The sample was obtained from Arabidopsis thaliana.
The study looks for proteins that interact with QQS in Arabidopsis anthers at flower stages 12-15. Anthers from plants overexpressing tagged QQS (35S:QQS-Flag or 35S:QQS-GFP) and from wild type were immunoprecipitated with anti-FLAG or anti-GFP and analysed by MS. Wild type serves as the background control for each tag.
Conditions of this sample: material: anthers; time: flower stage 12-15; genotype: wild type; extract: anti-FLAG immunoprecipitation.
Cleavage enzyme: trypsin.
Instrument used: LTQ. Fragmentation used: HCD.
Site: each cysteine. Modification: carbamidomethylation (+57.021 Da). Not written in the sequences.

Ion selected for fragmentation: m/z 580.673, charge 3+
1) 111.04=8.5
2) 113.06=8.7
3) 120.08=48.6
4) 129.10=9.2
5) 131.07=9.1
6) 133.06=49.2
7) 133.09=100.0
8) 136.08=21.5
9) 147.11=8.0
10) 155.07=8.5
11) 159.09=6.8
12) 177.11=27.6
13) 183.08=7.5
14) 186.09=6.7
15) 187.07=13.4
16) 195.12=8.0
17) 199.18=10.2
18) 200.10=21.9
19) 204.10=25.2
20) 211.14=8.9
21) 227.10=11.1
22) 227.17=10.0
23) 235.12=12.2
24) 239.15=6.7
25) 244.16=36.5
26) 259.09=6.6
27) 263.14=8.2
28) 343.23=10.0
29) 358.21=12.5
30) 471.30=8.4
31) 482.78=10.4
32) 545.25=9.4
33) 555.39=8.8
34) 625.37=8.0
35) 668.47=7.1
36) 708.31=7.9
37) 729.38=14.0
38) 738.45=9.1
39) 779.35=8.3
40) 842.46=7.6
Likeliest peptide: AQLGVEAFANALLVVPK - fairly confident, 90%
Modified residues: none
Calculated monoisotopic mass: 1738.9982 Da
Intensity explained: 25%
Bonds covered: 6 of 16
Order not shown by the fragments: A1-Q2, L3-A11, L13-V14
Identified fragments: 120.08 [immonium F], 129.10 [y1-H2O+], 147.11 [y1+], 183.08 [b2-NH3+], 200.10 [b2+], 244.16 [y2+], 343.23 [y3+], 555.39 [y5+], 668.47 [y6+]
Likely co-fragmented peptide: HPYFYAPELLFFAK/3 at m/z 581.64, with 235.12 [b2+], 545.25 [b4+], 625.37 [y5+], 708.31 [b5+], 738.45 [y6+], 779.35 [b6+]